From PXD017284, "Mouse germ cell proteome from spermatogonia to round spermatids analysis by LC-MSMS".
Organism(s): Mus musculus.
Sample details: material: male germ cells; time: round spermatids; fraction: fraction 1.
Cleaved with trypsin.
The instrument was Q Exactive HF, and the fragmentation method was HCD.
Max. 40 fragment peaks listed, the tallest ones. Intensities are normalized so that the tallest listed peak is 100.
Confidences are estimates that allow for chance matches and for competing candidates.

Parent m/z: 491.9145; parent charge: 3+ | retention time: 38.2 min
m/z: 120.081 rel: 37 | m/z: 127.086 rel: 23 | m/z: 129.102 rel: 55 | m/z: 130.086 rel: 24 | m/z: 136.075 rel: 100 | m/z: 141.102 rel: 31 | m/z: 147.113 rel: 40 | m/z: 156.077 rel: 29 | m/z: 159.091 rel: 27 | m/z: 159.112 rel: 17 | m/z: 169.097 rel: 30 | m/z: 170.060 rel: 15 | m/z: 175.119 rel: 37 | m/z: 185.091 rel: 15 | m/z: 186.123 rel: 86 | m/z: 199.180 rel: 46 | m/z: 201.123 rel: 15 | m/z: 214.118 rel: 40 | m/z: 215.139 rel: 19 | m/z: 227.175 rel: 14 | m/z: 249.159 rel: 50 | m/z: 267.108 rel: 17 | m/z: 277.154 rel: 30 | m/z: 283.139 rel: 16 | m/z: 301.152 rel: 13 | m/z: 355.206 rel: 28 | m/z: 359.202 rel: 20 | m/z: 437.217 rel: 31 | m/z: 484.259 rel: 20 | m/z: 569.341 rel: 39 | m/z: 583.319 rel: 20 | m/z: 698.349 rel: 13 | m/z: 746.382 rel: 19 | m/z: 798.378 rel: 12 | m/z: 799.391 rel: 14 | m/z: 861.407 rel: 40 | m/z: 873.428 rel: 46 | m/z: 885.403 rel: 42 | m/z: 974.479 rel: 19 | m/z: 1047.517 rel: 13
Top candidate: NVVNSVDYVEHAK
ID confidence: 0.99
PTMs: none; Molecular formula: C64H100N18O22; Error: -2.9 ppm; Source protein: Syntaxin-2 (Stx2, Q00262); Residues: 236-248; Neutral mass: 1472.722 Da; Residues whose order the peaks leave open: N1-V2, V3-N4, S5-V6, V9-E10, H11-A12
Assignments: [(129.10, "y1-H2O"), (130.09, "y1-NH3"), (136.08, "Y immonium"), (147.11, "y1"), (186.12, "a2"), (201.12, "y2-NH3"), (214.12, "b2"), (283.14, "int. VNS-H2O"), (301.15, "int. VNS"), (355.21, "y3"), (437.22, "int. VEHA"), (583.32, "y5"), (746.38, "y6"), (861.41, "y7"), (1047.52, "y9")]